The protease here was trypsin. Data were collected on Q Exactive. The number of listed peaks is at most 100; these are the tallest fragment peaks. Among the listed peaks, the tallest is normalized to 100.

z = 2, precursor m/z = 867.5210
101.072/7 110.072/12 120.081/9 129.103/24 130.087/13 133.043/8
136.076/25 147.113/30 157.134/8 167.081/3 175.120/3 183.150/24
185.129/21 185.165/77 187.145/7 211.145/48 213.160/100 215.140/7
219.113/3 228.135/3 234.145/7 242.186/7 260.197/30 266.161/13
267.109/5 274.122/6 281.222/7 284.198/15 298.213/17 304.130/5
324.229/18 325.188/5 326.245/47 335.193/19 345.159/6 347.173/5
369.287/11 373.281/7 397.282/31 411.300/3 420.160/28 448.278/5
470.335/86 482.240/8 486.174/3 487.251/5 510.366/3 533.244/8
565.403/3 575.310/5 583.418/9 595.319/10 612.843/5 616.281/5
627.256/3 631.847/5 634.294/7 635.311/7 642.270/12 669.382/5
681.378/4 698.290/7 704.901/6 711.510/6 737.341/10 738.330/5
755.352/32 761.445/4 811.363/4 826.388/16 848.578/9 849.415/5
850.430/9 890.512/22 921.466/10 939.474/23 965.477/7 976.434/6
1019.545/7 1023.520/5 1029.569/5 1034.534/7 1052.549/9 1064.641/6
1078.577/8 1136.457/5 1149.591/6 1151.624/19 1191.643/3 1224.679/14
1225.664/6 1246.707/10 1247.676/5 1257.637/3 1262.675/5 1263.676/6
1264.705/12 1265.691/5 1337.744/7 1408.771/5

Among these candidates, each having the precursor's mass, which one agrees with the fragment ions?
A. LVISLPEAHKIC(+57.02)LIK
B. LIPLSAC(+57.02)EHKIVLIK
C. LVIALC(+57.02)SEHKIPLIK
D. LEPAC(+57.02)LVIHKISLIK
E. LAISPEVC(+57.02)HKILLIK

C fits best. Matched ions (b and y): 9 for A, 9 for B, 22 for C, 4 for D and 6 for E.

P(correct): 0.99
Explained peaks: {"y1": 147.113, "y2": 260.197, "y3": 373.281, "y4": 470.335, "y5": 583.418, "y6": 711.510, "y7": 848.578, "y9": 1064.641, "y10": 1224.679, "y10^2": 612.843, "y11": 1337.744, "y11^2": 669.382, "y12^2": 704.901, "y13^2": 761.445, "b2": 213.160, "b3": 326.245, "b4": 397.282, "b5": 510.366, "b9": 1023.520, "b10": 1151.624, "b11": 1264.705, "b12^2": 681.378, "y1-H2O": 129.103, "y1-NH3": 130.087, "y2-H2O": 242.186, "b11-H2O": 1246.707, "b11-NH3": 1247.676, "a2": 185.165, "a4": 369.287, "IA-CO internal": 157.134, "IP-CO internal": 183.150, "IA internal": 185.129, "IP internal": 211.145, "HK internal": 266.161, "EH internal": 267.109, "LC(+57.02) internal": 274.122, "VIA internal": 284.198, "IAL internal": 298.213, "IPL internal": 324.229, "ALC(+57.02) internal": 345.159, "Imm-H": 110.072, "Imm-C(cam)": 133.043}